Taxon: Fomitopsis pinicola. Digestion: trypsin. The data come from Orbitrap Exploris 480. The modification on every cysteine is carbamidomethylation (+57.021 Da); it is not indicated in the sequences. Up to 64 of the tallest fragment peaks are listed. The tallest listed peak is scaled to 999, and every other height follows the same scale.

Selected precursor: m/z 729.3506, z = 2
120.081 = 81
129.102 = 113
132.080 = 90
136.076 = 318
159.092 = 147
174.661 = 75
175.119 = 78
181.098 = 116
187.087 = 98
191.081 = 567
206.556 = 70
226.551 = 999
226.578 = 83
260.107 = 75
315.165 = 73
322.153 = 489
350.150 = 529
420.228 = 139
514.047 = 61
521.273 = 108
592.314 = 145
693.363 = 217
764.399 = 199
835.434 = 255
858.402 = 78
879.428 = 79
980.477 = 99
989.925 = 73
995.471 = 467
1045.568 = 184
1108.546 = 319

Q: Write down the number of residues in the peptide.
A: 12 residues.

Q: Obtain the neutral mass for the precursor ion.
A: Neutral mass: 1456.687 Da; formula: (m/z − 1.00728) × 2.

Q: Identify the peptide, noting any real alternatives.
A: YWLCAATATCIK
Match confidence: near certain

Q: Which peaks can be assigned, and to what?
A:
y1-H2O+ 129.10
Y immonium 136.08
W immonium 159.09
internal AATA 315.17
a2+ 322.15
b2+ 350.15
y3+ 420.23
y4+ 521.27
y5+ 592.31
y6+ 693.36
y7+ 764.40
y8+ 835.43
y9+ 995.47
y10+ 1108.55

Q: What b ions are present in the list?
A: b2.

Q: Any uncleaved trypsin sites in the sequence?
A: No missed cleavages.